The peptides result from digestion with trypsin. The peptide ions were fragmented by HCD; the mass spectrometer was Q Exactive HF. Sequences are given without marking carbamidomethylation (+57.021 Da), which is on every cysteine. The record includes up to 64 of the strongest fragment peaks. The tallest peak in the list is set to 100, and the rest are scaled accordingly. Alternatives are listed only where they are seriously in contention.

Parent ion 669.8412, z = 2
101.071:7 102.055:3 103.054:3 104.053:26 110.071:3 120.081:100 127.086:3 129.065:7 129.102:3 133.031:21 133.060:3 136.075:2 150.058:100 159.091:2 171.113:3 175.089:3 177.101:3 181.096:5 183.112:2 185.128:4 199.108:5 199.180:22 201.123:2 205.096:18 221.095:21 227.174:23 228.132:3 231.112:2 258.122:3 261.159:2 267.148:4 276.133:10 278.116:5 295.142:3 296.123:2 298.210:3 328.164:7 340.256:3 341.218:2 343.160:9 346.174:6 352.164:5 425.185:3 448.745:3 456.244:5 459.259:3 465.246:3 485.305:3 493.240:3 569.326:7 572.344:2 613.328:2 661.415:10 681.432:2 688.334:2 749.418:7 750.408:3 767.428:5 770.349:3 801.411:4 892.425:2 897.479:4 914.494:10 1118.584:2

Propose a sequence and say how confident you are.
ILLNDPTFFGAM, 0.99

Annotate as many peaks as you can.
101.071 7 int(GA-CO)
102.055 3 n/a
103.054 3 n/a
104.053 26 immonium M
110.071 3 n/a
120.081 100 immonium F
127.086 3 n/a
129.065 7 int(GA)
129.102 3 n/a
133.031 21 n/a
133.060 3 n/a
136.075 2 n/a
150.058 100 y1
159.091 2 n/a
171.113 3 int(PT-CO)
175.089 3 n/a
177.101 3 int(FG-CO)
181.096 5 int(PT-H2O)
183.112 2 n/a
185.128 4 n/a
199.108 5 int(PT)
199.180 22 a2
201.123 2 n/a
205.096 18 int(FG)
221.095 21 y2
227.174 23 b2
228.132 3 int(LN)
231.112 2 n/a
258.122 3 n/a
261.159 2 n/a
267.148 4 int(FF-CO)
276.133 10 int(FGA)
278.116 5 y3
295.142 3 int(FF)
296.123 2 n/a
298.210 3 n/a
328.164 7 int(PTF-H2O)
340.256 3 b3
341.218 2 int(LLN)
343.160 9 int(LND)
346.174 6 int(PTF)
352.164 5 int(FFG)
425.185 3 y4
448.745 3 n/a
456.244 5 int(LLND)
459.259 3 n/a
465.246 3 n/a
485.305 3 n/a
493.240 3 int(PTFF)
569.326 7 b5
572.344 2 n/a
613.328 2 n/a
661.415 10 n/a
681.432 2 n/a
688.334 2 n/a
749.418 7 b7-H2O
750.408 3 n/a
767.428 5 b7
770.349 3 y7
801.411 4 n/a
892.425 2 n/a
897.479 4 n/a
914.494 10 b8
1118.584 2 b10